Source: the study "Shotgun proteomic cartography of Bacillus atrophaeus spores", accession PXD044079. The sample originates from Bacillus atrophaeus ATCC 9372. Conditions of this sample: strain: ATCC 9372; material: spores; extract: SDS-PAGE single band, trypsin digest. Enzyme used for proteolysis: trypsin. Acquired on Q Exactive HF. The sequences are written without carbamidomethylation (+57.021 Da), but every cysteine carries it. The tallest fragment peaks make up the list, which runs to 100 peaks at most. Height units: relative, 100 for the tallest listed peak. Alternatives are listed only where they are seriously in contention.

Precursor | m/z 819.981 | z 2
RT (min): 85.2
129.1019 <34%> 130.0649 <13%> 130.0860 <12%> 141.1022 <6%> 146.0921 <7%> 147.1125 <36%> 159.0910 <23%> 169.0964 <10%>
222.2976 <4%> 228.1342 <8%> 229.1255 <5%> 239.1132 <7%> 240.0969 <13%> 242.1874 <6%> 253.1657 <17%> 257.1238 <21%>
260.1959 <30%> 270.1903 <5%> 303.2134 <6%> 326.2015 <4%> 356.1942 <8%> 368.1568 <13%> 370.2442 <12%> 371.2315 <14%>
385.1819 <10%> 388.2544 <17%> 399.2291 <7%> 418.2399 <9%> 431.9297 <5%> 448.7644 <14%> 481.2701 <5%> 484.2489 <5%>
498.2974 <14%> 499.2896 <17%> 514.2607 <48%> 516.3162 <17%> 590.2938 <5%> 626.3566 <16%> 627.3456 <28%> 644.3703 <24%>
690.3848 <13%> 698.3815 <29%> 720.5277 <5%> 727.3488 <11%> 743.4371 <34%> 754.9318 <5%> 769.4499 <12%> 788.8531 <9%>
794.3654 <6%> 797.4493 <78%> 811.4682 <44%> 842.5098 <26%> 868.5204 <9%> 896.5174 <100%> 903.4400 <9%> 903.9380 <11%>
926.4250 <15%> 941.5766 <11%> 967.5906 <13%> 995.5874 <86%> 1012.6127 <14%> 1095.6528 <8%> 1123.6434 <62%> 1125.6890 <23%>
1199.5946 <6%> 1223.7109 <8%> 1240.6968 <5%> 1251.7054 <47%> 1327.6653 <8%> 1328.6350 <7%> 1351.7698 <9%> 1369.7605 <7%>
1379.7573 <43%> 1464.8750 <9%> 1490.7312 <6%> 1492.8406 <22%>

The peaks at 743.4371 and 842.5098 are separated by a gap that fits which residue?
The gap equals 99.0727 and corresponds to valine (V), which has a residue mass of 99.0684.

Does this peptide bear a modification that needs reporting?
No reportable modification.

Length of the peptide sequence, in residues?
Length: 14 residues.

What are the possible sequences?
IREDLAVVVQQQLK
Confidence: very high

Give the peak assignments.
147.1125 is y(1); 260.1959 is y(2); 388.2544 is y(3); 516.3162 is y(4); 644.3703 is y(5); 743.4371 is y(6); 842.5098 is y(7); 941.5766 is y(8); 1012.6127 is y(9); 1125.6890 is y(10); 1369.7605 is y(12); 270.1903 is b(2); 399.2291 is b(3); 514.2607 is b(4); 627.3456 is b(5); 698.3815 is b(6); 797.4493 is b(7); 896.5174 is b(8); 448.7644 is b(8)++; 995.5874 is b(9); 498.2974 is b(9)++; 1123.6434 is b(10); 1251.7054 is b(11); 626.3566 is b(11)++; 1379.7573 is b(12); 690.3848 is b(12)++; 1492.8406 is b(13); 129.1019 is y(1)-H2O; 130.0860 is y(1)-NH3; 242.1874 is y(2)-H2O; 370.2442 is y(3)-H2O; 371.2315 is y(3)-NH3; 499.2896 is y(4)-NH3; 754.9318 is y(13)-NH3++; 253.1657 is b(2)-NH3; 769.4499 is a(7); 868.5204 is a(8); 967.5906 is a(9); 1095.6528 is a(10); 1223.7109 is a(11); 1351.7698 is a(12); 811.4682 is prec-NH3++; 228.1342 is int(VQ); 257.1238 is int(QQ); 356.1942 is int(VQQ); 385.1819 is int(QQQ); 484.2489 is int(VQQQ)